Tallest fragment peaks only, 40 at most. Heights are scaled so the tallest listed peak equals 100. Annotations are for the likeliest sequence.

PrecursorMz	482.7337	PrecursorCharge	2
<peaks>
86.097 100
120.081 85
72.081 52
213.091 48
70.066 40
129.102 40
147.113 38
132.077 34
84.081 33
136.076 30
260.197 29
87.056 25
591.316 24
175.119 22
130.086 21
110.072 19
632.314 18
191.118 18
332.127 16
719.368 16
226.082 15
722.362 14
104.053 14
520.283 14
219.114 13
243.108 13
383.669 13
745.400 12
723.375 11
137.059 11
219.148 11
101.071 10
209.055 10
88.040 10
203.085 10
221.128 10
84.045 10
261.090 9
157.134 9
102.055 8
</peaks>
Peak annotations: 147.113 = y1 +K; 260.197 = y2 +I; 520.283 = y4 +ME; 591.316 = y5 +A; 722.362 = y6 +M; 243.108 = b2 +NQ; 129.102 = y1-H2O; 130.086 = y1-NH3; 226.082 = b2-NH3; 87.056 = a1; 332.127 = internal AME; 84.045 = Imm-E-H2O; 84.081 = Imm-K-NH3; 86.097 = Imm-L/I; 101.071 = Imm-Q; 102.055 = Imm-E; 104.053 = Imm-M
Match: NQMAMEIK
ID confidence: secure
Formula: C39H69N11O13S2; Error: +1.1 ppm; Explained intensity: 45%; Backbone bonds with an ion: 5 of 7; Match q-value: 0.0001; Protein match: Delta(7)-sterol 5(6)-desaturase ERG3 (ERG3, P32353); Species: Saccharomyces cerevisiae

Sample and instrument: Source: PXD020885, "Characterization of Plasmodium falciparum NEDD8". Sample origin: Saccharomyces cerevisiae. Recorded for this sample: strain: BY4741; material: anti-HA immunoprecipitate of cell lysate; genotype: wild type; treatment: anti-HA immunoprecipitation; medium: YPD; extract: in-gel tryptic digest. The digest was prepared with trypsin. Fragment spectra were generated by HCD and measured on Q Exactive HF.